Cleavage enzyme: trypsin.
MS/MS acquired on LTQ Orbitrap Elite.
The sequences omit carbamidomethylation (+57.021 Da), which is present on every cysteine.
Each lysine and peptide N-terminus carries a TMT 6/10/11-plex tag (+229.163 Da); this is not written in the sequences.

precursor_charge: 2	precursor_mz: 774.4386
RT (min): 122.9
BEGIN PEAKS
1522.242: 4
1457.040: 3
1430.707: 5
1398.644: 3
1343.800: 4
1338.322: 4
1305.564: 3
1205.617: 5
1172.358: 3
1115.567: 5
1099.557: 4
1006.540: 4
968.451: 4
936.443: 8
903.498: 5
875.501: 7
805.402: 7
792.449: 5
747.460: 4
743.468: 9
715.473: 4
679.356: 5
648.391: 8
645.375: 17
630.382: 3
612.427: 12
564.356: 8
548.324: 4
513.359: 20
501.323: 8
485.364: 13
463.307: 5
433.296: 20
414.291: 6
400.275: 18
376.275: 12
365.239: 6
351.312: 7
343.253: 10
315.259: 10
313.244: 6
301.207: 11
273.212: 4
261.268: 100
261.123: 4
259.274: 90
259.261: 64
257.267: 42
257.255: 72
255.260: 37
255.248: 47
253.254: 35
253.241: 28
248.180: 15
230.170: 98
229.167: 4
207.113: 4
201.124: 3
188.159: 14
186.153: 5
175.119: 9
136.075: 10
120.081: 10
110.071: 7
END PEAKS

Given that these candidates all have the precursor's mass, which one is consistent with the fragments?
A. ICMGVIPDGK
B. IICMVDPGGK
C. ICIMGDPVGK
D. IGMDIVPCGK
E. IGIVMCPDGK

Candidate E, IGIVMCPDGK. Number of matched b and y ions: 8 for A, 5 for B, 5 for C, 6 for D and 14 for E.

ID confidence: 99%
Fragment matches:
y1: 376.275
y2: 433.296
y3: 548.324
y4: 645.375
y5: 805.402
y6: 936.443
y9: 1205.617
b1: 343.253
b2: 400.275
b3: 513.359
b4: 612.427
b5: 743.468
b6: 903.498
b8: 1115.567
a1: 315.259
a3: 485.364
a5: 715.473
a6: 875.501
intact tag: 230.170